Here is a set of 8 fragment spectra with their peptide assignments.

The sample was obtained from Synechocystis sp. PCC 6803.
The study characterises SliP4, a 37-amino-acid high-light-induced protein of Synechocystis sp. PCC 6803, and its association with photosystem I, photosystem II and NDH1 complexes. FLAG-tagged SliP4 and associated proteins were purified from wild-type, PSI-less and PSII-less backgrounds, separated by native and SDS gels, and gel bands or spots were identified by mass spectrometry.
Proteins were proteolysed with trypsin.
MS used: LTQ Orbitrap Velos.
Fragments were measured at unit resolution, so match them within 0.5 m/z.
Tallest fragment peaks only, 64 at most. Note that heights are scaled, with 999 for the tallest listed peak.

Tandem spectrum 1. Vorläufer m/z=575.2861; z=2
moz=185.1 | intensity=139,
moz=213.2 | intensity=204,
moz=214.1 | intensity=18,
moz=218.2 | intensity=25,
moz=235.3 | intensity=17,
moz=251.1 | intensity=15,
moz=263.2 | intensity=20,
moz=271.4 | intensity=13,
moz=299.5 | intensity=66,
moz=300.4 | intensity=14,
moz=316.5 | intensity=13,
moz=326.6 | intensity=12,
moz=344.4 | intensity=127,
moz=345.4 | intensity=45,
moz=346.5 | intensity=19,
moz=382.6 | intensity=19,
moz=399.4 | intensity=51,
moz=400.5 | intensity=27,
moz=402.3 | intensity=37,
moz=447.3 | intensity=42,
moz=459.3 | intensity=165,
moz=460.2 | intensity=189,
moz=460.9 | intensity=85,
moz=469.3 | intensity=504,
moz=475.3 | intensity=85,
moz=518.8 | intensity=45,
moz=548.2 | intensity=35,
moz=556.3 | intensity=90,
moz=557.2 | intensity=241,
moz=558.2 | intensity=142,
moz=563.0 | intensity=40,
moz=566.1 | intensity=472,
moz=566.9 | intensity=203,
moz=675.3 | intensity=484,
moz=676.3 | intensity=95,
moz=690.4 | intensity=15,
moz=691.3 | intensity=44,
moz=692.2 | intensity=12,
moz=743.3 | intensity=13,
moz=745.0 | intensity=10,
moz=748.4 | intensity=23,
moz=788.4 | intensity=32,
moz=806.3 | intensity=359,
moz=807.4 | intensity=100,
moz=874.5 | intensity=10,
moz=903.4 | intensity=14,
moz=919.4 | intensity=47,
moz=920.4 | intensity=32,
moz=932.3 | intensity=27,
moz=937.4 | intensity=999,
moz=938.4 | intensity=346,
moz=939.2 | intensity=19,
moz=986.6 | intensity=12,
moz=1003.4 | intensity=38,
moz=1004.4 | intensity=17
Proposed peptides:
- LVMMTN(deam)GPSAK - 0.98
Modified residues: deamidation on N6; Mass error: +0.6 ppm; Backbone bonds with an ion: 8 of 10
Identified fragments:
- y2 +AK, 218.2
- y4 +PS, 402.3
- y5 +G, 459.3
- y7 +TN(deam), 675.3
- y8 +M, 806.3
- y9 +M, 937.4
- y9++, 469.3
- y10++ +V, 518.8
- b2 +LV, 213.2
- b4 +MM, 475.3
- b6 +TN(deam), 691.3
- b7 +G, 748.4
- b9 +PS, 932.3
- b10 +A, 1003.4
- y6-H2O, 556.3
- y6-NH3, 557.2
- y8-H2O, 788.4
- y9-H2O, 919.4
- y9-H2O++, 460.2
- a2, 185.1
- a4, 447.3
- a5, 548.2
- p-H2O++, 566.1
- y7 13C, 676.3
- b6 13C, 692.2
- y8 13C, 807.4
- y9 13C, 938.4
- b10 13C, 1004.4

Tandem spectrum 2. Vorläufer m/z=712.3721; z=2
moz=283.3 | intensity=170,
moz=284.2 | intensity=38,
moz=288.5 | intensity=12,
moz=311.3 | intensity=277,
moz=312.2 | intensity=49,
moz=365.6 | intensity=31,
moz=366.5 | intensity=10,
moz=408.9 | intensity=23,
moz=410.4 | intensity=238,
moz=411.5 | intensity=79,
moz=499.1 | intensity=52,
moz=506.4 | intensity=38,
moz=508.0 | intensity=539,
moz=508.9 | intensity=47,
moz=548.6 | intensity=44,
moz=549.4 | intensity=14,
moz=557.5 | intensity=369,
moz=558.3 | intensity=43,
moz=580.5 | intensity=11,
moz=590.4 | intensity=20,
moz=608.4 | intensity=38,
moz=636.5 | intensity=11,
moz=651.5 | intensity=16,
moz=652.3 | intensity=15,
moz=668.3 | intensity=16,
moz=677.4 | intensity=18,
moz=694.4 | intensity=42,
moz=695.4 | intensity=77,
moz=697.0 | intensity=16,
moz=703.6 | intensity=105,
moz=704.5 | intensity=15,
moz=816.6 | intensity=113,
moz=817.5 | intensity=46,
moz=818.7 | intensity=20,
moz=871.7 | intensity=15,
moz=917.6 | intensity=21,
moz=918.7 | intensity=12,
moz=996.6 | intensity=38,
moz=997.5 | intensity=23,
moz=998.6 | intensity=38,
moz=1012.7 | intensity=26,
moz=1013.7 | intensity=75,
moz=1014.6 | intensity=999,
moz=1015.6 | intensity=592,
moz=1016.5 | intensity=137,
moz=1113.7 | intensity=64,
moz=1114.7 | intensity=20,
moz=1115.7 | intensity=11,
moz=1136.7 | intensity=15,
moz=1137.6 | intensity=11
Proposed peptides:
- FYVPTPNVW(diox)LR - 0.90
Modified residues: dioxidation on W9; Mass error: +0.0 ppm; Backbone bonds with an ion: 6 of 10
Identified fragments:
- y3 +W(diox)LR, 506.4
- y6 +PNV, 816.6
- y6++, 408.9
- y7 +T, 917.6
- y8 +P, 1014.6
- y8++, 508.0
- y9 +V, 1113.7
- y9++, 557.5
- b2 +FY, 311.3
- b3 +V, 410.4
- b5 +PT, 608.4
- b9, 1136.7
- y8-H2O, 996.6
- b5-H2O, 590.4
- a2, 283.3
- p-H2O++, 703.6
- b3 13C, 411.5
- y6 13C, 817.5
- y8-H2O 13C, 997.5
- y8 13C, 1015.6
- y9 13C, 1114.7
- b9 13C, 1137.6

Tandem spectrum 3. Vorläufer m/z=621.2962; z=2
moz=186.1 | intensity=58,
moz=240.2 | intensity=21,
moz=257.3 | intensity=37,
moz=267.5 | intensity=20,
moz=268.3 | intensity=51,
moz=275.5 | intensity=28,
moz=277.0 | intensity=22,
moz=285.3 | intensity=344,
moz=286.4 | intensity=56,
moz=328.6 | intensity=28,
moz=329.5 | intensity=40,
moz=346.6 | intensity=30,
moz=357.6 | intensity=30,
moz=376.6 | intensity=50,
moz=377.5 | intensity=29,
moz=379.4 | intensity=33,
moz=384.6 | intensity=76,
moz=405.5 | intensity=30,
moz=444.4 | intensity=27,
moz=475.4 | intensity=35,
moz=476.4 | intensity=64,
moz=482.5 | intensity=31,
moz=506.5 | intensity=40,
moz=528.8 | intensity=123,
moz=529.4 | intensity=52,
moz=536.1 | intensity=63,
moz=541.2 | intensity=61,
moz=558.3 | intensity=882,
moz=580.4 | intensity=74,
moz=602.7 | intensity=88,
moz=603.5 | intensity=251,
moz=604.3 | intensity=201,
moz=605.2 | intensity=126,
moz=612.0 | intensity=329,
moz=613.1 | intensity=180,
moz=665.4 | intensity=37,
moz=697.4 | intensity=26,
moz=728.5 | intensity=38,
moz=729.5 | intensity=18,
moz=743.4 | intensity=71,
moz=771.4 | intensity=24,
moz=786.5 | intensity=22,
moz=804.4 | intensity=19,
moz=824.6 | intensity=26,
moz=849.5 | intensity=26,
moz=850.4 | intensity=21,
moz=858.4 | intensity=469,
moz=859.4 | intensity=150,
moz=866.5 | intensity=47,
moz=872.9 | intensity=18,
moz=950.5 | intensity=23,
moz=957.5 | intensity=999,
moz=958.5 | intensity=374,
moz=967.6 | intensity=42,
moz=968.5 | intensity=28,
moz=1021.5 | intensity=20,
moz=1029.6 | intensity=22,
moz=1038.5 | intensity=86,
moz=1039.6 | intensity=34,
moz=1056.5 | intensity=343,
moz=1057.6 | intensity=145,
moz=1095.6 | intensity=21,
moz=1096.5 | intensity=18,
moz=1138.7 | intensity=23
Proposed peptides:
- NAVVDM(diox)GFTAGK - 0.90
Modified residues: dioxidation on M6; Mass error: +1.7 ppm; Backbone bonds with an ion: 8 of 11
Identified fragments:
- y6, 580.4
- y7 +M(diox), 743.4
- y8 +D, 858.4
- y9 +V, 957.5
- y10 +V, 1056.5
- y10++, 528.8
- b2 +NA, 186.1
- b3 +V, 285.3
- b8, 866.5
- b10 +TA, 1038.5
- b11 +G, 1095.6
- b3-NH3, 268.3
- b8-NH3, 849.5
- b9-NH3, 950.5
- b10-NH3, 1021.5
- p-H2O++, 612.0
- y8 13C, 859.4
- y9 13C, 958.5
- y10 13C, 1057.6
- b11 13C, 1096.5

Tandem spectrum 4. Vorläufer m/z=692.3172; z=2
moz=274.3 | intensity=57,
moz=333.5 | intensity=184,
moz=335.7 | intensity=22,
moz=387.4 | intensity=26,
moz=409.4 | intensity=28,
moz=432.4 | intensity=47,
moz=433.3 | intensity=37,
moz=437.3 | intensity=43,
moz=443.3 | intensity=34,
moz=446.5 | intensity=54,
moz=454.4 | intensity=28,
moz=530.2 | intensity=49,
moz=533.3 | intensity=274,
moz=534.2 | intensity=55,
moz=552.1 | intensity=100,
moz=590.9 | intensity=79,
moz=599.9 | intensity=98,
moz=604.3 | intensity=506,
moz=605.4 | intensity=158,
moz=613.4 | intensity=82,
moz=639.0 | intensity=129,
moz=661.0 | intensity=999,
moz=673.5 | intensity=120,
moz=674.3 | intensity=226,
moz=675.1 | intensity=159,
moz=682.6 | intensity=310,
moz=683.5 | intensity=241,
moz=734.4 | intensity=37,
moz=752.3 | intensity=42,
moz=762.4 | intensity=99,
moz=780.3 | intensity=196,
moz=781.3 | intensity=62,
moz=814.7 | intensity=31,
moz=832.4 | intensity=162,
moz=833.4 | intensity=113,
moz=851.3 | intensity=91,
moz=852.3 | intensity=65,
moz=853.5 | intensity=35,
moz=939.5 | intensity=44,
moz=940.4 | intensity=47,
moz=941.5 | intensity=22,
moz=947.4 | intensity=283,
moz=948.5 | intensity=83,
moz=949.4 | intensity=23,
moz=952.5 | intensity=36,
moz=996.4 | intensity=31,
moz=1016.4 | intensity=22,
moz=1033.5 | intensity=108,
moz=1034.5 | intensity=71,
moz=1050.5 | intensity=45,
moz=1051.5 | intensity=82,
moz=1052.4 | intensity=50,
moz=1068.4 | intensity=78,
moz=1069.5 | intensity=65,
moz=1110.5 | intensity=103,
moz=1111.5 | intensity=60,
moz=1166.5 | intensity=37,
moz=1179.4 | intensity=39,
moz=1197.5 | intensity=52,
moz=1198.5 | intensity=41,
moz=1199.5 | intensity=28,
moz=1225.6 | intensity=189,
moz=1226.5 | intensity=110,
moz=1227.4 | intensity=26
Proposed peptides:
- SADYDDIATVDAK - 0.99
Modified residues: none; Mass error: -0.2 ppm; Backbone bonds with an ion: 9 of 12
Identified fragments:
- y5, 533.3
- y6 +A, 604.3
- y8 +DI, 832.4
- y9 +D, 947.4
- y10 +Y, 1110.5
- y11 +D, 1225.6
- y11++, 613.4
- b4, 437.3
- b5 +D, 552.1
- b7 +DI, 780.3
- b8 +A, 851.3
- b9 +T, 952.5
- b10 +V, 1051.5
- b11 +D, 1166.5
- b10-H2O, 1033.5
- a7, 752.3
- y6 13C, 605.4
- b7 13C, 781.3
- b8 13C, 852.3
- y9 13C, 948.5
- b10-H2O 13C, 1034.5
- b10 13C, 1052.4
- y10 13C, 1111.5
- y11 13C, 1226.5

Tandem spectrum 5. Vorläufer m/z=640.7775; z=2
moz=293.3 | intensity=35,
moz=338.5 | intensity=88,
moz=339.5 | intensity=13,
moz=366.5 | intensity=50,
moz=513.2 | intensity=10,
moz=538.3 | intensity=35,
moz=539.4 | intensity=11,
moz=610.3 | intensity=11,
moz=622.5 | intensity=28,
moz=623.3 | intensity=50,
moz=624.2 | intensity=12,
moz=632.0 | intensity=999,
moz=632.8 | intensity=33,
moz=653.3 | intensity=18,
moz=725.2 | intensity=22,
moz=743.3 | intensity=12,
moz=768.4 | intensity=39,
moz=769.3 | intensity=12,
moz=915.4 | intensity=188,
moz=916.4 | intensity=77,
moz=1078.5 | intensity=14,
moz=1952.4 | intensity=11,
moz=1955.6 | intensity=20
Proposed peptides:
- W(ox)YFDDLYDK - 0.90
Modified residues: oxidation on W1; Mass error: +0.6 ppm; Backbone bonds with an ion: 5 of 8
Identified fragments:
- y4, 538.3
- y5 +D, 653.3
- y6 +D, 768.4
- y7 +F, 915.4
- y8 +Y, 1078.5
- b3 +W(ox)YF, 513.2
- b5 +DD, 743.3
- b4-H2O, 610.3
- b5-H2O, 725.2
- p-H2O++, 632.0
- y4 13C, 539.4
- y6 13C, 769.3
- y7 13C, 916.4

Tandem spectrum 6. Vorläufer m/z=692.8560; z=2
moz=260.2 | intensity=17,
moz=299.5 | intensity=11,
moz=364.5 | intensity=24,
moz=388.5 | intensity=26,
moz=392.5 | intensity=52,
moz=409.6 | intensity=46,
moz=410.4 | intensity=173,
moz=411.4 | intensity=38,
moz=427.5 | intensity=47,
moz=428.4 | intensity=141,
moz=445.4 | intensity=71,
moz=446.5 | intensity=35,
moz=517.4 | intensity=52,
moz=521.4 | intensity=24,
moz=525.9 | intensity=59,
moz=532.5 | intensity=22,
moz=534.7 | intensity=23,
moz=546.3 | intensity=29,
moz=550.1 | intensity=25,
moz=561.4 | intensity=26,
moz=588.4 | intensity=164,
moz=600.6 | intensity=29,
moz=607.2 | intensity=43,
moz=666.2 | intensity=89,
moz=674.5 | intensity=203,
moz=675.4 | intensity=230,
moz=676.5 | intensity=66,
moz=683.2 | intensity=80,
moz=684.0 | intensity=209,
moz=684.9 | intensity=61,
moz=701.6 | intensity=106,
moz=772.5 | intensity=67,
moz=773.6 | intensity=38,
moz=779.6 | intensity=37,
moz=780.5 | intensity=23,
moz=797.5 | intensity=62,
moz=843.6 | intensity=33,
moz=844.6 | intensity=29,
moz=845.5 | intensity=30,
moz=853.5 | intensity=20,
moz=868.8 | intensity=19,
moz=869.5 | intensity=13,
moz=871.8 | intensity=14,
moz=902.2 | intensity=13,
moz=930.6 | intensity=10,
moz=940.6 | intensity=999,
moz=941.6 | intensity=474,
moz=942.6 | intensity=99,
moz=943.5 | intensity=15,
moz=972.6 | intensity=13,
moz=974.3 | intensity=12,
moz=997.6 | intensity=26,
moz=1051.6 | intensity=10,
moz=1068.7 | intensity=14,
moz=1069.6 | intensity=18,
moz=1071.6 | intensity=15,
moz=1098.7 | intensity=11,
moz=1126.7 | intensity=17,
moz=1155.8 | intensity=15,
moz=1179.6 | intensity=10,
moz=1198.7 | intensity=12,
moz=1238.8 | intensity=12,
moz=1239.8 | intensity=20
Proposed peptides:
- GN(deam)GSQPAALAEQIK - 0.98
Modified residues: deamidation on N2; Mass error: -1.4 ppm; Backbone bonds with an ion: 8 of 13
Identified fragments:
- y2 +IK, 260.2
- y4 +EQ, 517.4
- y5 +A, 588.4
- y6 +L, 701.6
- y7 +A, 772.5
- y8 +A, 843.6
- y9 +P, 940.6
- b9, 797.5
- b11 +AE, 997.6
- y10-H2O++, 525.9
- b5-NH3, 428.4
- b9-H2O, 779.6
- p-H2O++, 684.0
- y7 13C, 773.6
- y9 13C, 941.6

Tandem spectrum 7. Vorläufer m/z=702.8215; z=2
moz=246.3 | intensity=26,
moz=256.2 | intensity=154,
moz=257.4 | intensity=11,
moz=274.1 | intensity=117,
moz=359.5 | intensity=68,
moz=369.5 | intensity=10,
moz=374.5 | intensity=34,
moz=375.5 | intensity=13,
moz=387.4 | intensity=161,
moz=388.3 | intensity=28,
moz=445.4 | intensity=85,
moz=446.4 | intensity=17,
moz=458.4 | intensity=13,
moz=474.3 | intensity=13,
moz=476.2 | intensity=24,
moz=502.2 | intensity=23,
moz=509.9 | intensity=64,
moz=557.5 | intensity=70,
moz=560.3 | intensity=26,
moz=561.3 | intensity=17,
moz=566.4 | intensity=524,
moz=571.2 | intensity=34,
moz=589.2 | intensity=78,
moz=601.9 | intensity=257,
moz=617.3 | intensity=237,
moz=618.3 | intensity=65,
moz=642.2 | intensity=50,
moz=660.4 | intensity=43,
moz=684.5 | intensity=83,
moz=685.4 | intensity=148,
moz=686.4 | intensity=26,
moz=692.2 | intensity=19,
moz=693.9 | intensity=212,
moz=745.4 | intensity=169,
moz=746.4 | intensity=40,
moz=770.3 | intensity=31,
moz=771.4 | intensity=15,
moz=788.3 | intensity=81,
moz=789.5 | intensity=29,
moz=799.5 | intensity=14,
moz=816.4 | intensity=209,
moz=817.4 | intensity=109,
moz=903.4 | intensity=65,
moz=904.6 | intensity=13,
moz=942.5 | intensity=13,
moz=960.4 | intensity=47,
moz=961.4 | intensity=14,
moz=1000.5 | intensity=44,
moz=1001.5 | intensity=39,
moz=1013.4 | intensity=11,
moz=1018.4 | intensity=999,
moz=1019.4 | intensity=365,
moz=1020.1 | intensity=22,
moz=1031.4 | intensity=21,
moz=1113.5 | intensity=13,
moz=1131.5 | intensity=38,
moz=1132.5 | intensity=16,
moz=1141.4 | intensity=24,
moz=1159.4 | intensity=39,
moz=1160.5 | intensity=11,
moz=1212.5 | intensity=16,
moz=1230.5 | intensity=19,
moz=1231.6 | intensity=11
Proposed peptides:
- DSAIN(deam)SAQGDAQAR - 0.99
Modified residues: deamidation on N5; Mass error: +0.5 ppm; Backbone bonds with an ion: 12 of 13
Identified fragments:
- y4, 445.4
- y5 +D, 560.3
- y6 +G, 617.3
- y7 +Q, 745.4
- y8 +A, 816.4
- y9 +S, 903.4
- y10 +N(deam), 1018.4
- y10++, 509.9
- y11++ +I, 566.4
- y12++ +A, 601.9
- b3 +DSA, 274.1
- b4 +I, 387.4
- b5 +N(deam), 502.2
- b6 +S, 589.2
- b7 +A, 660.4
- b8 +Q, 788.3
- b10 +GD, 960.4
- b11 +A, 1031.4
- b12 +Q, 1159.4
- b13 +A, 1230.5
- y10-H2O, 1000.5
- b3-H2O, 256.2
- b6-H2O, 571.2
- b7-H2O, 642.2
- b8-H2O, 770.3
- b11-H2O, 1013.4
- b12-H2O, 1141.4
- b13-H2O, 1212.5
- p-H2O++, 693.9
- b4 13C, 388.3
- y4 13C, 446.4
- y6 13C, 618.3
- y7 13C, 746.4
- b8-H2O 13C, 771.4
- b8 13C, 789.5
- y8 13C, 817.4
- y9 13C, 904.6
- b10 13C, 961.4
- y10 13C, 1019.4
- b12 13C, 1160.5
- b13 13C, 1231.6

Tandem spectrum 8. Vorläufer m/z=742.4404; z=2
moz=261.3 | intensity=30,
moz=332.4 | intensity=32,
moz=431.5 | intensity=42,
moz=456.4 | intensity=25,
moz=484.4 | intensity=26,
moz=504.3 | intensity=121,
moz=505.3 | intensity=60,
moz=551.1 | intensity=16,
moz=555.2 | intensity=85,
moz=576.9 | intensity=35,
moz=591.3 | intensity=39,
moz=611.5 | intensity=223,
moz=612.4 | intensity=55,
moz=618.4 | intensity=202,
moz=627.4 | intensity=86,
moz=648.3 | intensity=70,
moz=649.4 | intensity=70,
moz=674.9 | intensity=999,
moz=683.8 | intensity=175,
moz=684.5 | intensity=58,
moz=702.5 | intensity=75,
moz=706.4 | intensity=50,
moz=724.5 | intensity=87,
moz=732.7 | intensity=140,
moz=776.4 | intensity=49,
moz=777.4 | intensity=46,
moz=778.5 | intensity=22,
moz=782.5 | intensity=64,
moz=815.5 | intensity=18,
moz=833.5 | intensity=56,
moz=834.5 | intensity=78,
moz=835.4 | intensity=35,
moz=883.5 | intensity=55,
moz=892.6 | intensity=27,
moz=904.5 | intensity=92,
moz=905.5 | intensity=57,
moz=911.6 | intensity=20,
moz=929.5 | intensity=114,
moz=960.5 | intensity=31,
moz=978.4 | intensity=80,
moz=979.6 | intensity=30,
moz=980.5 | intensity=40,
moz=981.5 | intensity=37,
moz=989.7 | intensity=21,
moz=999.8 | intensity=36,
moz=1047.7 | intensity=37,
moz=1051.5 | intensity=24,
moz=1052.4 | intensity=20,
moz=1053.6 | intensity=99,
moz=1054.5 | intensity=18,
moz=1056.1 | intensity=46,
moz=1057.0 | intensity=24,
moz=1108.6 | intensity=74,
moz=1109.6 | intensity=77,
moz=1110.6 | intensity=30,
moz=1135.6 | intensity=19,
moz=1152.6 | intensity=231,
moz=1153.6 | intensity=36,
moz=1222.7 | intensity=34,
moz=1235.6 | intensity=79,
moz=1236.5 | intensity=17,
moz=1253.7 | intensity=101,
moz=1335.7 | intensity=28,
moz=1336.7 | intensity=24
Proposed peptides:
- VIDGAVNLTGLVTLV - 0.99
Modified residues: none; Mass error: +0.3 ppm; Backbone bonds with an ion: 7 of 14
Identified fragments:
- y7, 702.5
- y8 +L, 815.5
- y9 +N, 929.5
- b6, 555.2
- b8 +NL, 782.5
- b9 +T, 883.5
- b11 +GL, 1053.6
- b12 +V, 1152.6
- b13 +T, 1253.7
- y9-H2O, 911.6
- b12-NH3, 1135.6
- b13-H2O, 1235.6
- b11 13C, 1054.5
- b12 13C, 1153.6
- b13-H2O 13C, 1236.5